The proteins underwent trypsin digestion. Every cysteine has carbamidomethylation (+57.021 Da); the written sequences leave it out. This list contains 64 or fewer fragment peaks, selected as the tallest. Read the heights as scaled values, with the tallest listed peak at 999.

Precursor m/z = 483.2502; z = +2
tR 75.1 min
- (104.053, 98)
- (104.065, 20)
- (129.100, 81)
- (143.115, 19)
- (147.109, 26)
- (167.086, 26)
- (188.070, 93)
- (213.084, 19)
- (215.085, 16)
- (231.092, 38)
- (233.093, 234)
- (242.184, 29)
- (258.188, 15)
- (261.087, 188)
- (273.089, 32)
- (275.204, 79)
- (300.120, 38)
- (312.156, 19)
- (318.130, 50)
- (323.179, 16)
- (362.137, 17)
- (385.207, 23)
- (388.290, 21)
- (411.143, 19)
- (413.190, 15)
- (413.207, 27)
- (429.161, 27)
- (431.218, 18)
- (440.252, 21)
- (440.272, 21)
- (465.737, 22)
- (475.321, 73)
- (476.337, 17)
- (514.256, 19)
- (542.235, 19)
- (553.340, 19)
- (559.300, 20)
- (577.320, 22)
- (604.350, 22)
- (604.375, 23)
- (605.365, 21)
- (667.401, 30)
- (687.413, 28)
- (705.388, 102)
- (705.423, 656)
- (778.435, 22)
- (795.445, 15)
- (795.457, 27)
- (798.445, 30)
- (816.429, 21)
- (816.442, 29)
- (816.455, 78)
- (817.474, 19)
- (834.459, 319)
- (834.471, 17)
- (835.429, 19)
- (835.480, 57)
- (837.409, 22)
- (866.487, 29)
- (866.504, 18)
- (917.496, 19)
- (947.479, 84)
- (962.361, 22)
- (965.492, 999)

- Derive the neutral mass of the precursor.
  First m/z − 1.00728, then × 2: 964.486 Da.

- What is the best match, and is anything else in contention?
  METESLKK 0.99

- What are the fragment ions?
  immonium M 104.053
a2 233.093
internal LK 242.184
b2 261.087
y2 275.204
internal TES-H2O 300.120
internal TES 318.130
b3 362.137
y3 388.290
y4 475.321
y5 604.375
y6-H2O 687.413
y6 705.423
y7-H2O 816.442
y7 834.459
prec 965.492

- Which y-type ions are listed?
  y2, y3, y4, y5, y6 and y7.

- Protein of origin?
  Chaperone protein ClpB (HGK51_01360, A0ABD7CAX2, Helicobacter pylori), residues 474 to 481; the same sequence is also encoded elsewhere (other genes: 3).

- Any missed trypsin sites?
  Cleavage did not occur after K7; the total is 1.

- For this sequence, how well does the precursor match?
  theoretical_mz=483.2522; error=-4.2 ppm.